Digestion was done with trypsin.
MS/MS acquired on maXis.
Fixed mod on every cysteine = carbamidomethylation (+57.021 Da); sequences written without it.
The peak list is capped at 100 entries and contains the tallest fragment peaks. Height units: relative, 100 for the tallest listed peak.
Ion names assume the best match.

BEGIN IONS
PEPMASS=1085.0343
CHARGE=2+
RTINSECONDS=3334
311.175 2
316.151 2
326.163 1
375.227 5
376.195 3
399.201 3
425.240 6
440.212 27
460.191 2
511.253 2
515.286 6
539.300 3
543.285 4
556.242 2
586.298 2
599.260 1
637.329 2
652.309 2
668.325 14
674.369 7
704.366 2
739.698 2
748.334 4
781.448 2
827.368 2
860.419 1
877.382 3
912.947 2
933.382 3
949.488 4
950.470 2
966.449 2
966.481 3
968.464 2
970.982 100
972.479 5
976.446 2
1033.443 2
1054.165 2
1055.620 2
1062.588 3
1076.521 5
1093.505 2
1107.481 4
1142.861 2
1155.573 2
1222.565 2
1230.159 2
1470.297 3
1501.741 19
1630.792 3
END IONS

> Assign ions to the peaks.
375.227 -> y3, 748.334 -> y6, 877.382 -> y7, 976.446 -> y8, 1107.481 -> y9, 1501.741 -> y13, 1630.792 -> y14, 970.982 -> y17++, 425.240 -> b4, 668.325 -> b6, 949.488 -> b9, 1062.588 -> b10, 1076.521 -> prec-NH3++, 440.212 -> int. PVNE

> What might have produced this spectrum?
DIPVNEPIAIMVEEEDDIK
P(correct): 0.99

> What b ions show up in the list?
b4, b6, b9 and b10.

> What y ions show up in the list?
y3, y6, y7, y8, y9, y13, y14 and y17.

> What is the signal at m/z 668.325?
m/z: 668.325 | Ion: b6 | Description: the first 6 residues (DIPVNE), charge 1+

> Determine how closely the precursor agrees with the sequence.
Using the theoretical m/z of 1085.0352, one obtains an error of -0.8 ppm.